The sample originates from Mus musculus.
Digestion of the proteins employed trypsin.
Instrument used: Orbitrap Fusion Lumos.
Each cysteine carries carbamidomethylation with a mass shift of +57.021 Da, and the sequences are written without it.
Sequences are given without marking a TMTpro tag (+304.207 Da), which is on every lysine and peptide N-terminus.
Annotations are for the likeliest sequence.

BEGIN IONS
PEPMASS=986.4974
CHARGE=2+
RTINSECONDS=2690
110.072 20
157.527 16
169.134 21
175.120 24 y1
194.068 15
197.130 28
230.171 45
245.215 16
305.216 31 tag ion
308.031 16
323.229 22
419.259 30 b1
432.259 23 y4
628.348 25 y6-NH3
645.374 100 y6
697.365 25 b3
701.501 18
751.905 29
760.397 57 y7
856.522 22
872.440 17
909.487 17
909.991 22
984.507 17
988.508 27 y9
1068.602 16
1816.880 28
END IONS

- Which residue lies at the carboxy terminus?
  That is arginine (R).

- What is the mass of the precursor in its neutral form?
  From (m/z − 1.00728) × 2 we get 1970.980 Da.

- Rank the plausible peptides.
  - NFMASELDDNVGLSR (secure)

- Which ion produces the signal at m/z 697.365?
  At m/z 697.365 the ion is b3, which denotes the first 3 residues (NFM), charge 1+.

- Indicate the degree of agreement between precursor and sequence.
  m/z (calc) = 986.4919; error = +5.6 ppm.

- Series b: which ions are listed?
  b1 and b3.